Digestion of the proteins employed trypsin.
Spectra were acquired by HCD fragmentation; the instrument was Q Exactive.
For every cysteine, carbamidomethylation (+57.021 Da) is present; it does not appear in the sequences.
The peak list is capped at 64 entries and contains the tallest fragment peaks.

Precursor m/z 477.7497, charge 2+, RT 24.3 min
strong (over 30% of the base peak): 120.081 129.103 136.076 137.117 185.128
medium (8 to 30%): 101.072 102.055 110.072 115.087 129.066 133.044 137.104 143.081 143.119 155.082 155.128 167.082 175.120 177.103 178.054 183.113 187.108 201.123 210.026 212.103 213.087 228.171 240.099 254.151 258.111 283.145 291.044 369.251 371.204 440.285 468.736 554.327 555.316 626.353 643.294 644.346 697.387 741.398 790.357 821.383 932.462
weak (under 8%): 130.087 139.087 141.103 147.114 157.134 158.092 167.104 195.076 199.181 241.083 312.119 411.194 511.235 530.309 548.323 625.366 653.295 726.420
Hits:
  QEAADAALR[Label:13C(6)15N(4)] | firm
Modified residues: a heavy SILAC label on R9; Matched intensity: 21%; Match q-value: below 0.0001; Protein: Double-stranded RNA-specific adenosine deaminase (ADAR, P55265); Precursor neutral mass: 953.485 Da; Order not shown by the fragments: Q1-E2, A7-L8
Peak annotations: a1 = 101.072, immonium E = 102.055, y1 = 185.128, b2-18 = 240.099, b2-17 = 241.083, b2 = 258.111, b3-17 = 312.119, y3 = 369.251, y4 = 440.285, precursor-18(2+) = 468.736, y5 = 555.316, y6 = 626.353, y7 = 697.387